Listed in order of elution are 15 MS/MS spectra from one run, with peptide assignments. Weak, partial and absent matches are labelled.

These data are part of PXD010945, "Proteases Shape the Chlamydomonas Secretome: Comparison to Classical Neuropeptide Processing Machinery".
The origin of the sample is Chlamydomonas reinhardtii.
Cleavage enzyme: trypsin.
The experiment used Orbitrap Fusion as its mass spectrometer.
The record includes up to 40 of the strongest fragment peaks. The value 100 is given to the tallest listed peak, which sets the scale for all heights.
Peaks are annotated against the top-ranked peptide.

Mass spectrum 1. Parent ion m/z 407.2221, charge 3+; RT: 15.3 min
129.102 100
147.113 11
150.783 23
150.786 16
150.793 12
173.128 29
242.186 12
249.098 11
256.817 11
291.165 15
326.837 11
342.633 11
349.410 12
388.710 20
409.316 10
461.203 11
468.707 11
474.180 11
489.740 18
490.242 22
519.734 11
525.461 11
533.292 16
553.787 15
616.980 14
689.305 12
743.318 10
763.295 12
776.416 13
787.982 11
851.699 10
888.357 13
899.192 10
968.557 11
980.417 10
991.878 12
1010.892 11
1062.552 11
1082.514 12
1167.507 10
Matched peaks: 147.113 = y1, 291.165 = y3, 533.292 = y5, 776.416 = y7, 388.710 = y7(2+), 489.740 = y9(2+), 553.787 = y10(2+), 242.186 = b2, 129.102 = y1-H2O
Top candidate: LKSDDKELSGK
Confidence in the match: strong
Precursor mass error: -0.9 ppm
Precursor neutral mass: 1218.644 Da
Order taken from the database: S3-D4, D5-K6, E7-L8, S9-G10

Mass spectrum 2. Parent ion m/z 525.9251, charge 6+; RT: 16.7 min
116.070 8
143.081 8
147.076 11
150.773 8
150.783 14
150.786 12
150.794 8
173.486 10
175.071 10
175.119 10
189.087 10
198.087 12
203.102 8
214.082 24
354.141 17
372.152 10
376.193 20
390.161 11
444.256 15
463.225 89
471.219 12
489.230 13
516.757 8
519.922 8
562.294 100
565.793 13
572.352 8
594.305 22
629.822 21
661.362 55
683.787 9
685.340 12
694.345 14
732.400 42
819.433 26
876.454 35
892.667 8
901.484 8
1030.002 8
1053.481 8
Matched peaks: nothing assigned
Top candidate: not identified
Precursor neutral mass: 3149.507 Da

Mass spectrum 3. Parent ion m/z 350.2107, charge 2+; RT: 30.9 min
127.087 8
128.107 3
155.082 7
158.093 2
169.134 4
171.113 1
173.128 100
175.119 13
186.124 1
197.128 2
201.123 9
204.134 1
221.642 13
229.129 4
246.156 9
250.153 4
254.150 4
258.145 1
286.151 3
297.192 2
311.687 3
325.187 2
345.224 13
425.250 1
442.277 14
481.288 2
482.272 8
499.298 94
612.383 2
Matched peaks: 175.119 = y1, 246.156 = y2, 345.224 = y3, 442.277 = y4, 221.642 = y4(2+), 499.298 = y5, 250.153 = y5(2+), 612.383 = y6, 201.123 = b2, 258.145 = b3, 158.093 = y1-NH3, 229.129 = y2-NH3, 425.250 = y4-NH3, 482.272 = y5-NH3, 173.128 = a2, 127.087 = int(GP-CO), 155.082 = int(GP), 169.134 = int(PV-CO), 171.113 = int(LG), 197.128 = int(PV), 254.150 = int(GPV), 325.187 = int(GPVA)
Top candidate: SLGPVAR
Confidence in the match: strong
Precursor mass error: -1.0 ppm
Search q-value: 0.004
Precursor neutral mass: 698.407 Da
Order taken from the database: none

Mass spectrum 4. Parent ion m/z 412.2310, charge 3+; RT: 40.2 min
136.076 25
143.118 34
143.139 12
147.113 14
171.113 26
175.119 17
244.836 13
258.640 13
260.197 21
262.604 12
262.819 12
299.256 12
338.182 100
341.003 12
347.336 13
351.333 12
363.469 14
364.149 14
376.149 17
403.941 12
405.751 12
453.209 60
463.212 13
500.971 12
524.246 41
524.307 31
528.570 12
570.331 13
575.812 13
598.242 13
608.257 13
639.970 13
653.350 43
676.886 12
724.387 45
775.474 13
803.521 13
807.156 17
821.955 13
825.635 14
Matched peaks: nothing assigned
Top candidate: not identified
Precursor neutral mass: 1233.671 Da

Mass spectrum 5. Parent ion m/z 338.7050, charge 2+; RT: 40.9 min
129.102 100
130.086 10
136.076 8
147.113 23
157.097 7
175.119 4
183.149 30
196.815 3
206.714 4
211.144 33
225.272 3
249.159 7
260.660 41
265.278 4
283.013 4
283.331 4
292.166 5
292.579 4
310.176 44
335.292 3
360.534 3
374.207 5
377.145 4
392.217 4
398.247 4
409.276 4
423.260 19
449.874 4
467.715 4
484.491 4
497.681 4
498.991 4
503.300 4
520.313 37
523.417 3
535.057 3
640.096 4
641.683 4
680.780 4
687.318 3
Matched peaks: nothing assigned
Top candidate: unassigned
Precursor neutral mass: 675.395 Da

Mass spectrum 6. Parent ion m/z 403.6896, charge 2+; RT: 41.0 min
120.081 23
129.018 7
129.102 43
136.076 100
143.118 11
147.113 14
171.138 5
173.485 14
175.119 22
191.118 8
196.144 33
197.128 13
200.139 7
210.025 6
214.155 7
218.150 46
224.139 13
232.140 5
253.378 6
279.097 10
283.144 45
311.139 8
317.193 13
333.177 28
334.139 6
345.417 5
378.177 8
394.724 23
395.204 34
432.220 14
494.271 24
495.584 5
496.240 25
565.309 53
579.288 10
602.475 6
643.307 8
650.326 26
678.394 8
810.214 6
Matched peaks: nothing assigned
Top candidate: not identified
Precursor neutral mass: 805.365 Da

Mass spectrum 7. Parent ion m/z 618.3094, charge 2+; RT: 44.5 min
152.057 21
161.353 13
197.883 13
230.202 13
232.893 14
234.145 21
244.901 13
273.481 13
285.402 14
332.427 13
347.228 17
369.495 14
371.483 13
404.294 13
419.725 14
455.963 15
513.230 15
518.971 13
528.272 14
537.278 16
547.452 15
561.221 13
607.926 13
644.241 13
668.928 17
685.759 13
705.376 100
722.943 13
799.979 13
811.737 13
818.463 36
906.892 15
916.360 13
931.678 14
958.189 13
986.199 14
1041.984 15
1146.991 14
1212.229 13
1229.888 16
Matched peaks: nothing assigned
Top candidate: unassigned
Precursor neutral mass: 1234.604 Da

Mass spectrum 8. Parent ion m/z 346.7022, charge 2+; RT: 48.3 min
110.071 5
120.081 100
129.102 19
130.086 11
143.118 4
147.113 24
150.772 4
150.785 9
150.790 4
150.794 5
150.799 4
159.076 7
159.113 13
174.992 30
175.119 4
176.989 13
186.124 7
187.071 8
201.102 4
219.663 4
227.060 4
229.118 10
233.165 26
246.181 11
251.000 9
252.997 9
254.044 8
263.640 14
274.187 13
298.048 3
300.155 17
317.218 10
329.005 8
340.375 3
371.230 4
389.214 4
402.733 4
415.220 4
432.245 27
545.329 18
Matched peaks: nothing assigned
Top candidate: no reliable match
Precursor neutral mass: 691.390 Da

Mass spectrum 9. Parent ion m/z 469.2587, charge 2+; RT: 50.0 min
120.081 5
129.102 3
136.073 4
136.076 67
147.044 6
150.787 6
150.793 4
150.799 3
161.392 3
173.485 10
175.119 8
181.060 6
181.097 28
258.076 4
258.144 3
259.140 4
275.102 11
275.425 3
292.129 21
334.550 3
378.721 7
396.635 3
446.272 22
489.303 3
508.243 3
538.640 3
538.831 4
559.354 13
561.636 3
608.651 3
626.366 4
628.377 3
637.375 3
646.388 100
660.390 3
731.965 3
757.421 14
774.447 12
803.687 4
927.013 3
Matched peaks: 175.119 = y1, 446.272 = y4, 646.388 = y6, 774.447 = y7, 292.129 = b2, 628.377 = y6-H2O, 757.421 = y7-NH3, 378.721 = y7-H2O(2+), 275.102 = b2-NH3, 136.076 = immonium Y
Top candidate: YQVTLSAR
Confidence in the match: moderate
Precursor neutral mass: 936.503 Da

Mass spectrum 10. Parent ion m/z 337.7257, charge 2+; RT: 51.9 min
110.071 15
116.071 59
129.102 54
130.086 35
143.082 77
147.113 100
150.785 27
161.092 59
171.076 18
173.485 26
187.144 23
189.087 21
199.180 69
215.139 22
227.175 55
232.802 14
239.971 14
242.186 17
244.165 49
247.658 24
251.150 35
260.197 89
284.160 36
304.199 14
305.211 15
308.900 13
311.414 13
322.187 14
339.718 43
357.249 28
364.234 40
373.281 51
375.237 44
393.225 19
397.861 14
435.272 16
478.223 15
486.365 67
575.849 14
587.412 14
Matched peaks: nothing assigned
Top candidate: unknown
Precursor neutral mass: 673.437 Da

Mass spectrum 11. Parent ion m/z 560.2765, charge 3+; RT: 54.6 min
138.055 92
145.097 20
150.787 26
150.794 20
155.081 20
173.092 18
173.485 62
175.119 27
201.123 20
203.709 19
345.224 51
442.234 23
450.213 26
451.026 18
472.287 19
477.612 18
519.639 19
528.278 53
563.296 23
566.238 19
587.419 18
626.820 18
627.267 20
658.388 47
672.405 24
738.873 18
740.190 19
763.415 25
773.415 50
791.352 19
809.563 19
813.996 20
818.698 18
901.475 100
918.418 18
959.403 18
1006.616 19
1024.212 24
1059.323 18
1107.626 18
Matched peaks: nothing assigned
Top candidate: unknown
Precursor neutral mass: 1677.808 Da

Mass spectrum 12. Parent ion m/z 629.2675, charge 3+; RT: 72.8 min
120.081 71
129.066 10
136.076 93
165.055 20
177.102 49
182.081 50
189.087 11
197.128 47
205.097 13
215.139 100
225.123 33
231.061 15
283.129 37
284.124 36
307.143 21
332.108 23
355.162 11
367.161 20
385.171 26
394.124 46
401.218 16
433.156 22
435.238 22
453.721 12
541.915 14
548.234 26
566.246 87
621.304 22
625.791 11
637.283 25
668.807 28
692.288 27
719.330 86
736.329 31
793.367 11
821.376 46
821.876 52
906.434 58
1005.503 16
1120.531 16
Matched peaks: nothing assigned
Top candidate: not identified
Precursor neutral mass: 1884.781 Da

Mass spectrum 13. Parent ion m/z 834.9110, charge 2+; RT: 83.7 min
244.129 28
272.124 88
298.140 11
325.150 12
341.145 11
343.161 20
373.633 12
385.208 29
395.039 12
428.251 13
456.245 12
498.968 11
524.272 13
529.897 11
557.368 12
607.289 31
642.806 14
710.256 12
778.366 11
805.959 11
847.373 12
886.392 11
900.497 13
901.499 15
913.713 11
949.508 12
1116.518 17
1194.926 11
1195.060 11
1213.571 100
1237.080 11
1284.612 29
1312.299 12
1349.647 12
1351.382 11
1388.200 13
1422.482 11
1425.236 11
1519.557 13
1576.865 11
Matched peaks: nothing assigned
Top candidate: none found
Precursor neutral mass: 1667.807 Da

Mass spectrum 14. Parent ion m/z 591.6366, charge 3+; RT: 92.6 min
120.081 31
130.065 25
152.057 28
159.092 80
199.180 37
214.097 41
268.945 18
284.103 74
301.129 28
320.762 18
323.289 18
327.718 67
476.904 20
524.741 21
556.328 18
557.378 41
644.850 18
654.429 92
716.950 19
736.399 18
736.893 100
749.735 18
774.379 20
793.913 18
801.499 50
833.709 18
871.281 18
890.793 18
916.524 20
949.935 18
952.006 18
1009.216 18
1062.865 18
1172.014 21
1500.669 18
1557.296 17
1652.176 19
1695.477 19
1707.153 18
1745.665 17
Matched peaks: nothing assigned
Top candidate: unknown
Precursor neutral mass: 1771.888 Da

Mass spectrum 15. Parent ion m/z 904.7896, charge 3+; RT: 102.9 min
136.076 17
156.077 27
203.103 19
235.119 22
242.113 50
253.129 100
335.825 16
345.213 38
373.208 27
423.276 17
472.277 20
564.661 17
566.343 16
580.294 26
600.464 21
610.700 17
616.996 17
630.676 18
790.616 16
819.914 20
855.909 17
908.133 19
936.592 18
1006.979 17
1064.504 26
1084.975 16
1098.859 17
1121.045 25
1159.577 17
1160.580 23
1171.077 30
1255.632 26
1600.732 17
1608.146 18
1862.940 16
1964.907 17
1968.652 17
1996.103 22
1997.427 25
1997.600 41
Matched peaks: nothing assigned
Top candidate: unidentified
Precursor neutral mass: 2711.347 Da